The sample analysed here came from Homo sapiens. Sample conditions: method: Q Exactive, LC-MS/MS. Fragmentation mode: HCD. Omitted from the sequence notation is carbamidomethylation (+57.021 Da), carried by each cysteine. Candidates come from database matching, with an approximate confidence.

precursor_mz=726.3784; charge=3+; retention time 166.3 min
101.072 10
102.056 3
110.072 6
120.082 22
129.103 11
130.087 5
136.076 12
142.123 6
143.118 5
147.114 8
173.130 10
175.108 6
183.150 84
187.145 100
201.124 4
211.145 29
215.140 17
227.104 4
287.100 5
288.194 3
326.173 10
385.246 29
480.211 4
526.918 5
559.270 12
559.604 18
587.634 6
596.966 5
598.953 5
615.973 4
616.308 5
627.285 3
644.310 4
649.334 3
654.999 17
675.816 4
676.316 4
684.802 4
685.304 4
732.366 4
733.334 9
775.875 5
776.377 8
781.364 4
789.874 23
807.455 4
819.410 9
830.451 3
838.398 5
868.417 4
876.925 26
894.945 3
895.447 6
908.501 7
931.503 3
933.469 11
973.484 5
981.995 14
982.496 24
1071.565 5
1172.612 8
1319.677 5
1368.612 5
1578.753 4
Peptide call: TIPIDGNFFTYTRHEPIGV
Estimated confidence: firm, 99%
Cleavages seen: 12 of 18
Protein match: Aldehyde dehydrogenase 1A1 (ALDH1A1, P00352)
Species: Homo sapiens
Order not shown by the fragments: T1-I2, G6-F8, R13-E15, G18-V19
Annotated peaks: 187.145 = a2+, 183.150 = IP-CO internal, 211.145 = IP internal, 385.246 = y4+, 876.925 = y15++, 982.496 = y17++ iso1, 120.082 = immonium F, 654.999 = y17+++, 215.140 = b2+, 981.995 = y17++, 136.076 = immonium Y, 933.469 = y16++, 326.173 = PID internal, 819.410 = y14++, 1172.612 = y10+, 908.501 = y8+, 110.072 = immonium H, 175.108 = y2+, 973.484 = y17-NH3++, 287.100 = DGN internal, 1071.565 = y9+, 1319.677 = y11+, 868.417 = y15-NH3++, 644.310 = PIDGNF internal, 227.104 = EP internal, 807.455 = y7+, 288.194 = y3+, 102.056 = immonium E